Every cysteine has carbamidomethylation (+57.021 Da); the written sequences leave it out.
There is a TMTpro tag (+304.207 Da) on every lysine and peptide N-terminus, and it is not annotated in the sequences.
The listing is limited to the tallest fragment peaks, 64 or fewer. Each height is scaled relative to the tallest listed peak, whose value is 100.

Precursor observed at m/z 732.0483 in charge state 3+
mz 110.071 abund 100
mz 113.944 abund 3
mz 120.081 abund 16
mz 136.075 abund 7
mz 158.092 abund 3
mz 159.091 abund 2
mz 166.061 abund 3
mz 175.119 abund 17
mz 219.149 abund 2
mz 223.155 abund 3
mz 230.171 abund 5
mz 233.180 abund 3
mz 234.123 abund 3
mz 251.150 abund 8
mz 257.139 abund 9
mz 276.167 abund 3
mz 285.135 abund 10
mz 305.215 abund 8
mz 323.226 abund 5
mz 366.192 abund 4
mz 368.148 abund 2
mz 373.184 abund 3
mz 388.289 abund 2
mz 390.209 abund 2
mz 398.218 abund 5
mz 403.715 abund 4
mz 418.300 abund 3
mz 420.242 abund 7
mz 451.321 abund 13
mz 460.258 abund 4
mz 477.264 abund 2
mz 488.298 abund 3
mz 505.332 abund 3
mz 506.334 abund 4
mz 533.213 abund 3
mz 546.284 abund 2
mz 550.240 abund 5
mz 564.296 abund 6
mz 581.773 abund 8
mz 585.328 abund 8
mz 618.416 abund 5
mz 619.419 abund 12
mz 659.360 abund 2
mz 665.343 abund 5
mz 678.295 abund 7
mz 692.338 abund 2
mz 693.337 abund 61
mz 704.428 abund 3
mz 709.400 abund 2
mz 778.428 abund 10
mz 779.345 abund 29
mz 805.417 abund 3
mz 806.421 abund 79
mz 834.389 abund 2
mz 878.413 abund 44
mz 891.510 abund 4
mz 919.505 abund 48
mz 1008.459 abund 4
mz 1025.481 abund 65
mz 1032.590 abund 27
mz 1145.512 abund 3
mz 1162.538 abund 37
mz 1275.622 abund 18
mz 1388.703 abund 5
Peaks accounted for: imm H 110.07, imm F 120.08, y1-NH3+ 158.09, y1+ 175.12, int. LH-CO 223.16, int. LH 251.15, int. HF-CO 257.14, y2+ 276.17, int. HF 285.14, whole tag 305.22, y3-NH3+ 373.18, y3+ 390.21, int. LHF 398.22, b1+ 420.24, b2+ 477.26, y4-NH3+ 533.21, b3-H2O+ 546.28, y4+ 550.24, b3+ 564.30, y9++ 581.77, b8++ 585.33, a4+ 665.34, y5+ 678.30, b4+ 693.34, a5+ 778.43, y6+ 779.35, b5+ 806.42, y7+ 878.41, a6+ 891.51, b6+ 919.51, y8-NH3+ 1008.46, y8+ 1025.48, b7+ 1032.59, y9-NH3+ 1145.51, y9+ 1162.54, y10+ 1275.62, y11+ 1388.70
First choice: DGSELILHFVTQCNTR - 0.99
Chemical formula: C88[13C]7H153N25[15N]2O30S
Calculated mass: 2193.1173 Da
Explained intensity: 86%
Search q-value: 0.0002
Organism: Homo sapiens
Residues the ladder does not order: none

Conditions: Source organism: Homo sapiens. Recorded for this sample: material: cells. The enzyme used for digestion was trypsin. Which fragmentation method? HCD.